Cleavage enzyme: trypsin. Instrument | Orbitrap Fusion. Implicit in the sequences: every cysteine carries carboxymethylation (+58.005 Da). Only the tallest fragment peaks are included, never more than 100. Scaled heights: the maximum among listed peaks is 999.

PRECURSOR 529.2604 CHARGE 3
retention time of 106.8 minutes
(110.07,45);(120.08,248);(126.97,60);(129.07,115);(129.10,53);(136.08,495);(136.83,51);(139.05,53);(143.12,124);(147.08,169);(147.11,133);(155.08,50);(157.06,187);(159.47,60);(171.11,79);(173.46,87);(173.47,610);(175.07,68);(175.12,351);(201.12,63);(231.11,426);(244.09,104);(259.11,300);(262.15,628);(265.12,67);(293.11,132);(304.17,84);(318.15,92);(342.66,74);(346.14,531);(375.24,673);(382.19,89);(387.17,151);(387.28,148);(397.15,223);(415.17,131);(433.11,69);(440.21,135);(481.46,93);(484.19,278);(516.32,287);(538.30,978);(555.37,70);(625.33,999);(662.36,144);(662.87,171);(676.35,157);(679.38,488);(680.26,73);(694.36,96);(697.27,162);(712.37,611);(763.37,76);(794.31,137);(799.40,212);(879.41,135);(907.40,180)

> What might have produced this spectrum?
{"CTYRDPLYEIVR": 0.99}

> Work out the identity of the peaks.
immonium Y	136.08
y1	175.12
y3	387.28
y4	516.32
y10++	662.36
y5	679.38
b5	697.27
b6	794.31
a7	879.41
b7	907.40

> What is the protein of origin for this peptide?
Activity-dependent neuroprotector homeobox protein (ADNP, Q9H2P0), residues 170 to 181.

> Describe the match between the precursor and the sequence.
Calc. m/z 529.2608, error -0.8 ppm.

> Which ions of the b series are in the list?
b5, b6 and b7.